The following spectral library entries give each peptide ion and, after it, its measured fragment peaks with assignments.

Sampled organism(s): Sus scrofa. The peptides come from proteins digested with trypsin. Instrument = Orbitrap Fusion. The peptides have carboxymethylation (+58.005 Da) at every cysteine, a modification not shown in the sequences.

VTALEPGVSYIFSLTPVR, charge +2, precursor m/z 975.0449
(155.082 4) <int PG>
(157.134 5) <int AL-CO>
(183.113 5) <b(2)-H2O>
(185.128 3) <int AL>
(201.124 3) <b(2)>
(243.135 5) <int LE>
(246.157 3)
(254.151 26) <b(3)-H2O>
(272.162 3) <b(3)>
(286.176 5) <int TAL>
(342.203 3)
(357.250 7) <a(4)>
(371.241 6) <y(3)>
(383.195 4) <int EPGV>
(385.247 6) <b(4)>
(397.212 4) <int LEPG>
(401.206 3)
(415.221 10) <int TALE>
(469.271 3)
(472.288 6) <y(4)>
(486.297 4) <a(5)>
(496.279 3) <b(5)-H2O>
(514.291 7) <b(5)>
(672.408 6) <y(6)>
(718.406 11) <y(13)²⁺>
(718.906 12) <y(13)²⁺ 13C>
(819.478 10) <y(7)>
(854.379 4)
(932.563 6) <y(8)>
(941.407 5)
(1095.622 7) <y(9)>
(1104.469 5)
(1175.516 5)
(1182.656 19) <y(10)>
(1282.726 3)
(1338.745 5) <y(12)>
(1435.802 90) <y(13)>
(1436.805 100) <y(13) 13C>
(1564.844 9) <y(14)>
(1565.846 12) <y(14) 13C>
Confidence: confident, 99%

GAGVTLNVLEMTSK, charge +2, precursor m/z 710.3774
(129.102 74) <y(1)-H2O>
(130.086 29) <y(1)-NH3>
(136.076 36)
(143.118 26)
(147.113 31) <y(1)>
(159.092 34)
(173.471 34)
(175.119 34)
(186.088 34) <b(3)>
(200.141 21)
(214.119 46)
(247.112 31)
(257.162 43)
(288.204 30)
(415.202 21)
(433.217 54)
(466.236 28) <y(4)>
(506.274 21)
(579.774 18)
(580.279 19)
(595.278 19) <y(5)>
(620.320 24)
(693.824 21)
(708.365 41) <y(6)>
(717.335 32)
(741.427 23)
(776.372 24)
(783.385 42)
(799.900 25)
(807.437 19) <y(7)>
(849.421 30)
(877.409 49)
(885.450 29)
(921.475 66) <y(8)>
(922.467 29)
(969.469 23)
(976.474 31)
(1034.564 42) <y(9)>
(1135.609 100) <y(10)>
(1428.681 33)
Confidence: confident, 99%